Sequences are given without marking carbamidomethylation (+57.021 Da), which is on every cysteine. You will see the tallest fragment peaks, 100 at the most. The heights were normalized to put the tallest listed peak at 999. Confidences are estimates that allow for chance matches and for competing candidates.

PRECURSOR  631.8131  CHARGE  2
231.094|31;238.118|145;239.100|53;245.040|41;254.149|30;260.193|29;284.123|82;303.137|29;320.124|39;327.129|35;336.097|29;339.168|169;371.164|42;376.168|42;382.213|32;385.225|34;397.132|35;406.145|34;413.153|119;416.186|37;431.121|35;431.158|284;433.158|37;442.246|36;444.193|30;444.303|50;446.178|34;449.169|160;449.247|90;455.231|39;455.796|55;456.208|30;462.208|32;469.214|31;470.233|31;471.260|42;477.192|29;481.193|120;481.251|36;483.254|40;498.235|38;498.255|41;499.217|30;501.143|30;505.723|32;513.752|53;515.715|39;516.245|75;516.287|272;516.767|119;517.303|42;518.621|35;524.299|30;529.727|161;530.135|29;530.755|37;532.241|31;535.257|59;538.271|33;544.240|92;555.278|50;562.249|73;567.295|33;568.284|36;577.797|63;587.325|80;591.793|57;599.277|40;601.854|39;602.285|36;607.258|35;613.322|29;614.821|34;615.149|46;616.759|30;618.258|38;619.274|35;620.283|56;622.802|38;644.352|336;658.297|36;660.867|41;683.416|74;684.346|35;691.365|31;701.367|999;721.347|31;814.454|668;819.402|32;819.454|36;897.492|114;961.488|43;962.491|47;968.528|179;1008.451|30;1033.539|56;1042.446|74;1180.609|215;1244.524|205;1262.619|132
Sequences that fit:
- ETAM[Oxidation]LGGAGNVAR, 99%
Modified residues: oxidation on M4
Chemical formula: C50H87N17O19S
Mass error: +2.5 ppm
Protein match: Bifunctional protein HldE (hldE, Q9A2C5)
Taxon: Caulobacter vibrioides
Ions assigned:
- b(2), 231.09
- b(3)-H2O, 284.12
- b(4)-H2O, 431.16
- y(4)-NH3, 442.25
- b(4), 449.17
- y(10)-CH4SO²⁺, 449.25
- y(10)²⁺, 481.25
- b(5)-CH4SO, 498.26
- y(5), 516.29
- y(11)²⁺, 516.77
- b(5)-H2O, 544.24
- b(6)-CH4SO, 555.28
- b(5), 562.25
- y(12)²⁺, 567.30
- y(6), 587.33
- b(6), 619.27
- prec-H2O²⁺, 622.80
- y(7), 644.35
- b(7)-H2O, 658.30
- y(8)-NH3, 684.35
- y(8), 701.37
- y(9), 814.45
- y(10)-CH4SO, 897.49
- y(10), 961.49
- y(10) 13C, 962.49
- y(11)-CH4SO, 968.53
- prec, 1262.62

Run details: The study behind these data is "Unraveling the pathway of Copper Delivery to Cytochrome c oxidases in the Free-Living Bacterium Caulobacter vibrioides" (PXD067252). Derived from Caulobacter vibrioides NA1000. The sample: strain: NA1000; material: whole cells. Digestion of the proteins employed trypsin. Acquisition instrument: timsTOF Pro.